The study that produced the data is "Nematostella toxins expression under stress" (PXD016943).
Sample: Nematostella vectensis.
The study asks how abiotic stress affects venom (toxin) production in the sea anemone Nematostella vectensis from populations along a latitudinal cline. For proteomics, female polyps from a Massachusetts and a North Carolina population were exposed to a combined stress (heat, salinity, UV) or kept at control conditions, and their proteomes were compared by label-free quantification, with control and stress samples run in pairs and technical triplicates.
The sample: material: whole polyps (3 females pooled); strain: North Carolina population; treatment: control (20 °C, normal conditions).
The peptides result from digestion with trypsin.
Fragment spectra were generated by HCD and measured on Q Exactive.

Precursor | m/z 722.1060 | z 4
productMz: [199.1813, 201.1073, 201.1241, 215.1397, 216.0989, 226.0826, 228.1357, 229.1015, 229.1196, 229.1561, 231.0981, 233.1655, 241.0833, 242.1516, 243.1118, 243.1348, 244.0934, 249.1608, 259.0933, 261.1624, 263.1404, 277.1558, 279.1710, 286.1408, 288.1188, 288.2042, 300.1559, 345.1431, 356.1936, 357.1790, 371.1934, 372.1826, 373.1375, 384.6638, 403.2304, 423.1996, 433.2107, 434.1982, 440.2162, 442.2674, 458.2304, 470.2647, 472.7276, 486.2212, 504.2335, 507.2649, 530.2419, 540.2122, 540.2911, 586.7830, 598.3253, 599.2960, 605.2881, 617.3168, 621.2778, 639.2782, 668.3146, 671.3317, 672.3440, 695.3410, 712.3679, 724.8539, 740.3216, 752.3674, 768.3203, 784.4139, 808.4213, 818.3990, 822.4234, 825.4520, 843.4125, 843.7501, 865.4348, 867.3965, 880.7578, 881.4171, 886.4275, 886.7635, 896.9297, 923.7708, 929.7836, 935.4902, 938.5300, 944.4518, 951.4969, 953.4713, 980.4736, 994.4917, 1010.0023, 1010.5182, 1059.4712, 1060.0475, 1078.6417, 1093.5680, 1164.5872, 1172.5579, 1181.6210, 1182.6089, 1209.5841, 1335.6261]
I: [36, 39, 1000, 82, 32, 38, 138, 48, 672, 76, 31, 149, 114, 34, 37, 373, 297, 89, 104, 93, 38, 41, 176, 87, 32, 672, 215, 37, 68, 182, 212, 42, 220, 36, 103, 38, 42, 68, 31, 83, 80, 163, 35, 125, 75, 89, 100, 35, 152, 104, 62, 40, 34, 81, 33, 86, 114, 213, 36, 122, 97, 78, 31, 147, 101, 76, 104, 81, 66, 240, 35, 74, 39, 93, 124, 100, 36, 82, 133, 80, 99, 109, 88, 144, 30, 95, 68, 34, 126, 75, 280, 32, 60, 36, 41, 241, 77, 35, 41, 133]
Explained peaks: 288.20 = y2 +LR, 403.23 = y3 +D, 540.29 = y4 +H, 671.33 = y5 +M, 784.41 = y6 +I, 944.45 = y7 +C(+57.02), 472.73 = y7^2+, 1059.47 = y8 +D, 530.24 = y8^2+, 1172.56 = y9 +L, 586.78 = y9^2+, 1335.63 = y10 +Y, 668.31 = y10^2+, 724.85 = y11^2+ +L, 896.93 = y15^2+, 953.47 = y16^2+ +L, 1010.00 = y17^2+ +I, 843.41 = y22^3+, 886.43 = y23^3+ +E, 229.12 = b2 +VE, 768.32 = b7, 384.66 = b7^2+, 867.40 = b8 +V, 434.20 = b8^2+, 980.47 = b9 +I, 1093.57 = b10 +L, 617.32 = b12-H2O^2+, 201.12 = a2, 740.32 = a7, 215.14 = EL-CO internal, 216.10 = GTG internal, 231.10 = EE-CO internal, 241.08 = EE-H2O internal, 243.13 = EL internal, 249.16 = LY-CO internal, 259.09 = EE internal, 277.16 = LY internal, 288.12 = TGE internal, 300.16 = GEL internal, 345.14 = GTGE internal, 423.20 = GEHV internal, 843.75 = y22^3+ isotope, 886.76 = y23^3+ isotope
Best hit: VEESGEHVILGTGELYLDC(+57.02)IMHDLR
Est. probability: 99%
Mods: carbamidomethylation on C19
Theoretical neutral mass: 2884.3735 Da
Precursor mass error: +7.4 ppm
Intensity explained: 56%
Cleavages seen: 16 of 24
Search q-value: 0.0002
Taxon: Nematostella vectensis
Neutral mass: 2884.395 Da